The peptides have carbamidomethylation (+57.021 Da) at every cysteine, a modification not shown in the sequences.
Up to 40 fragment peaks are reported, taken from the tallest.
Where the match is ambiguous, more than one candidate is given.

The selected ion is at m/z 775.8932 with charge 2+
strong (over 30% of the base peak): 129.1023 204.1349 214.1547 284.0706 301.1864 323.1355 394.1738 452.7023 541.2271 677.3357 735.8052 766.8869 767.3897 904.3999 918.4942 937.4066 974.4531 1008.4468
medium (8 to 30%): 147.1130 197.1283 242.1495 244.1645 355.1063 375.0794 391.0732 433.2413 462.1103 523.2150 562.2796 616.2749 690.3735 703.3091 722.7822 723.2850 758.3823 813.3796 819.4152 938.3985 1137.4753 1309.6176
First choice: QINNYVEKETQGK - 0.99
Mods: none | Formula: C66H107N19O24 | Calculated mass: 1549.7736 Da | Precursor error: -1.2 ppm | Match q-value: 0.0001 | Neutral mass: 1549.772 Da | Order not fixed by the main ion series: Q1-I2, N3-Y5, T10-Q11
Labelled peaks: y1-18 = 129.10, y1 = 147.11, y2 = 204.13, a2 = 214.15, b2 = 242.15, y4 = 433.24, y5 = 562.28, b5-17 = 616.27, y6 = 690.37, precursor-18^2+ = 766.89, precursor-17^2+ = 767.39, y7 = 819.42, y8 = 918.49, y11 = 1309.62

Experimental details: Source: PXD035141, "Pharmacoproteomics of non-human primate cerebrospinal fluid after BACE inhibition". The sample under study is from Macaca mulatta. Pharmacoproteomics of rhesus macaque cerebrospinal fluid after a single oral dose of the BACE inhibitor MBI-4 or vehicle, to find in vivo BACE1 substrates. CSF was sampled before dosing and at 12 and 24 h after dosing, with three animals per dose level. Sample details: material: cerebrospinal fluid. Protease used: trypsin. MS instrument: Q Exactive | fragmentation: HCD.